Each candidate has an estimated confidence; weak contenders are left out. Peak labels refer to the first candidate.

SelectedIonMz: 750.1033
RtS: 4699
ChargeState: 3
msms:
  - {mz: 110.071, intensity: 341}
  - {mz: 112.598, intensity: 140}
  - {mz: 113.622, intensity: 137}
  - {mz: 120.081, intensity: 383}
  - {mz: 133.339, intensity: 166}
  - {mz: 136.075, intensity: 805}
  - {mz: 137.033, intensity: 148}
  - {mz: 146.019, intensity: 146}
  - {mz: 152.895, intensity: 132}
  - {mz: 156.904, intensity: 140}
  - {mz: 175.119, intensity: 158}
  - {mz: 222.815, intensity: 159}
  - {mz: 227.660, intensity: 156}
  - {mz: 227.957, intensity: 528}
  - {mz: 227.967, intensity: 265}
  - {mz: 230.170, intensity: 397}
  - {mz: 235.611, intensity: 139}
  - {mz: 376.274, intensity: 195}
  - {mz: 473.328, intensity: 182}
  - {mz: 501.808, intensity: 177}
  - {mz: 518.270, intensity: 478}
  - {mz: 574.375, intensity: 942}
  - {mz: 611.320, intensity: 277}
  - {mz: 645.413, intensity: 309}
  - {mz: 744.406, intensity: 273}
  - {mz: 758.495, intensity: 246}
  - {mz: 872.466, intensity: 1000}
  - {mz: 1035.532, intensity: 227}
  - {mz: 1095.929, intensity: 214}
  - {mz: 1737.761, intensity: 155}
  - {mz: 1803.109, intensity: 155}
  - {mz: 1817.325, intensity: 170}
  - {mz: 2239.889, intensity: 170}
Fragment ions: 136.075 Imm-Y | 230.170 tag ion | 376.274 y1 | 574.375 y3 | 645.413 y4 | 744.406 b5 | 758.495 y5 | 872.466 b6 | 1035.532 b7
Rank 1: [TMT6plex]-LNASEQYVSAVVLAPTK[TMT6plex]
Match confidence: 0.90
Formula: C96[13C]8H172N22[15N]2O30
Precursor mass error: +0.0 ppm
Bond coverage: 7 of 16
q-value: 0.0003
Protein match: Probable ATP-dependent RNA helicase DDX56 (Ddx56, Q9VRI0)
Measured neutral mass: 2247.288 Da

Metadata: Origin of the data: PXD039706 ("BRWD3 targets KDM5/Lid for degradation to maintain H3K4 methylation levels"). Sample organism: Drosophila melanogaster. The sample: material: embryos; time: 18-24 h after egg laying; extract: anti-HA immunoprecipitation; mixed conditions: BRWD3-HA IP and Oregon-R control IP, 3 replicates each. The protease used was trypsin. Acquired on Orbitrap Fusion with HCD.